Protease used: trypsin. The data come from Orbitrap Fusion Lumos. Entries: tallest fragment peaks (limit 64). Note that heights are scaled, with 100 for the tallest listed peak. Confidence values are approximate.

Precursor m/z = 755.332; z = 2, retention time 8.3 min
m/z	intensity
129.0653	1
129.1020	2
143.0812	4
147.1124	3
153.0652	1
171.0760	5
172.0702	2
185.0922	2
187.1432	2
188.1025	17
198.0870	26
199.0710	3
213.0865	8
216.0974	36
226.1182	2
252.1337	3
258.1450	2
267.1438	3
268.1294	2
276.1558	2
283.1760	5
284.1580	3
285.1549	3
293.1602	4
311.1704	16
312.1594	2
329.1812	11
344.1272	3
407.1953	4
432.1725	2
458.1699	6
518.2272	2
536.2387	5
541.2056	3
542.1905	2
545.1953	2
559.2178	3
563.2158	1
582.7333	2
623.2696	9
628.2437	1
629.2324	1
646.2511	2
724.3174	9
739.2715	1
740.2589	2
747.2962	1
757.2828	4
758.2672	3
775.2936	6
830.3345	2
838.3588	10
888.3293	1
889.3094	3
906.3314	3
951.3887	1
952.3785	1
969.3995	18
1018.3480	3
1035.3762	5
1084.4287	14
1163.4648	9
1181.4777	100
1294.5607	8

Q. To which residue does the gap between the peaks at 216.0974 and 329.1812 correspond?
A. With a residue mass of 113.0841, leucine or isoleucine (L/I) matches the gap of 113.0838.

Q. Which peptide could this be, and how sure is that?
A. NTLPDMNTSEMEK (99%)

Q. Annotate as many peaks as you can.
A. y1-H2O+ at 129.1020 | y1+ at 147.1124 | PD-CO internal at 185.0922 | a2+ at 188.1025 | b2-H2O+ at 198.0870 | b2-NH3+ at 199.0710 | PD internal at 213.0865 | b2+ at 216.0974 | y2-H2O+ at 258.1450 | y2+ at 276.1558 | b3-H2O+ at 311.1704 | b3+ at 329.1812 | PDM internal at 344.1272 | y3+ at 407.1953 | NTSE internal at 432.1725 | PDMN internal at 458.1699 | y4-H2O+ at 518.2272 | y4+ at 536.2387 | PDMNT internal at 559.2178 | y10-NH3++ at 582.7333 | y5+ at 623.2696 | PDMNTS internal at 646.2511 | y6+ at 724.3174 | y7+ at 838.3588 | y8-H2O+ at 951.3887 | y8-NH3+ at 952.3785 | y8+ at 969.3995 | y9+ at 1084.4287 | y10-H2O+ at 1163.4648 | y10+ at 1181.4777 | y11+ at 1294.5607

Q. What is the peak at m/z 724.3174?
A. m/z 724.3174 is labelled y6+, which refers to the last 6 residues (TSEMEK), charge 1+.